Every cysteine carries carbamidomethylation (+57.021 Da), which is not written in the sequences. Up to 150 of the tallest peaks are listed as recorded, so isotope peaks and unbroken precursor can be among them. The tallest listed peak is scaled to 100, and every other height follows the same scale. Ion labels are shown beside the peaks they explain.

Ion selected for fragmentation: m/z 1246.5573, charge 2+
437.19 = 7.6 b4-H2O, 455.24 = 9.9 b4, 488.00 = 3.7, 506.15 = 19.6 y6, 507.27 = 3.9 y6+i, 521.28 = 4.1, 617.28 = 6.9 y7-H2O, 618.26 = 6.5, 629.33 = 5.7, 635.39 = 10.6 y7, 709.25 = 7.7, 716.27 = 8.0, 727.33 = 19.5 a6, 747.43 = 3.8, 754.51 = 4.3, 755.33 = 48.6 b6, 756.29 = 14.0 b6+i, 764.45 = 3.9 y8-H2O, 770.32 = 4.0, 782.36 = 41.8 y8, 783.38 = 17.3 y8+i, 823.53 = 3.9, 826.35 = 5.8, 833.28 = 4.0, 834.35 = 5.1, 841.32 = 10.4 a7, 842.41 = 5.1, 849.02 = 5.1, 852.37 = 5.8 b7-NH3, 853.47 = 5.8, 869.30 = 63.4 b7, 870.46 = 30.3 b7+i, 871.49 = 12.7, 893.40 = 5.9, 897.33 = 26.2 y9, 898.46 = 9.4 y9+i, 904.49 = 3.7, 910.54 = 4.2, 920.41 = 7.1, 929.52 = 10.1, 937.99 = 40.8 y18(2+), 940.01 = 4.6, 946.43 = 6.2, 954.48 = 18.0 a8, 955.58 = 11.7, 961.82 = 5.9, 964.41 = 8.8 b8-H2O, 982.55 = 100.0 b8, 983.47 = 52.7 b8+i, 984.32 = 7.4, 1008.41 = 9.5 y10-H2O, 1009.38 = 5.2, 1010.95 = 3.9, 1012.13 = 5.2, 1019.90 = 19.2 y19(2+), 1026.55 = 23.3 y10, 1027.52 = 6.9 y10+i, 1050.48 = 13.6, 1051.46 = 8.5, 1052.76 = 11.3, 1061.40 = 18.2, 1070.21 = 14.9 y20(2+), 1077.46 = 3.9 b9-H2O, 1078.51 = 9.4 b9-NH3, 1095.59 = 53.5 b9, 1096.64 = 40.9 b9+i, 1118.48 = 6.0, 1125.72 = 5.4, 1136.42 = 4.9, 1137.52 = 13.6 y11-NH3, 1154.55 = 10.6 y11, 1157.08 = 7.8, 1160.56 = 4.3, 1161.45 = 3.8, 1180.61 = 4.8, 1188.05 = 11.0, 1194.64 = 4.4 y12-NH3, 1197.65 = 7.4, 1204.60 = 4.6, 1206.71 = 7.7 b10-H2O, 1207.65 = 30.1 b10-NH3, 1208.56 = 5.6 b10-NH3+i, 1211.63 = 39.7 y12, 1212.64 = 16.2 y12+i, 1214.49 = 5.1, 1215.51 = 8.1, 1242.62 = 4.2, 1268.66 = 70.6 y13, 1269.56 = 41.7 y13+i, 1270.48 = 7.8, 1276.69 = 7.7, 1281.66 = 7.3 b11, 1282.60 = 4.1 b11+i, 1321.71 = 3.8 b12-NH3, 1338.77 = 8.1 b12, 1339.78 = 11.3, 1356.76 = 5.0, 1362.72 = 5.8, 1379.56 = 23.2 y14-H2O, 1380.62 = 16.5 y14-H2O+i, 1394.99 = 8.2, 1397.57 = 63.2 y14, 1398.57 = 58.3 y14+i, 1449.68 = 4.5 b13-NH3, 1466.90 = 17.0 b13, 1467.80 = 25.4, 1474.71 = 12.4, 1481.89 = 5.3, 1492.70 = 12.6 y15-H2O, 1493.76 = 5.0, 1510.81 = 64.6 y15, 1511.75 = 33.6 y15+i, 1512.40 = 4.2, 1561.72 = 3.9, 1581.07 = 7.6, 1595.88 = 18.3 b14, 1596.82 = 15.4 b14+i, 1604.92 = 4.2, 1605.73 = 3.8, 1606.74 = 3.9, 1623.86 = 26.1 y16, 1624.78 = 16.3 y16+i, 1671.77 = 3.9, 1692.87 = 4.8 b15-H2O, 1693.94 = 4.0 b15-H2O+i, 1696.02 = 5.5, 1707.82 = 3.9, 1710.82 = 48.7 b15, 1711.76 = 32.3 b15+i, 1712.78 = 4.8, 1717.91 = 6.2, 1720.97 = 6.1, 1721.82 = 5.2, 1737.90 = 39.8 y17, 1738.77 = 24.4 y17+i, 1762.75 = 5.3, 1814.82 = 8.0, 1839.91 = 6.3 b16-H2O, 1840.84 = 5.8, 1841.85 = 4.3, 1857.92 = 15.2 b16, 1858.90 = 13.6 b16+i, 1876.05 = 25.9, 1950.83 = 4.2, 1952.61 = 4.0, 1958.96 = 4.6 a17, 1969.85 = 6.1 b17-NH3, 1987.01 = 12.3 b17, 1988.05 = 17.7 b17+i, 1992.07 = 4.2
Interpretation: EIE(-18.01)TYHNLLEGGQEDFESSGAGK (prob. 40%); or EIET(-18.01)YHNLLEGGQEDFESSGAGK (prob. 30%); or E(-18.01)IETYHNLLEGGQEDFESSGAGK (prob. 20%)
Source protein: Keratin, type I cytoskeletal 9 (KRT9, P35527) | Position in protein: 450-472 | Taxon: Homo sapiens | Observed mass: 2491.100 Da

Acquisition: Species listed for the study: Mus musculus and Rattus norvegicus. Experimental condition: material: brain membrane fraction; treatment: affinity purification with anti-XKR6; method: Orbitrap Elite, CID top10. Protease for the digest: trypsin. Low-resolution MS/MS; allow 0.5 m/z on fragment masses.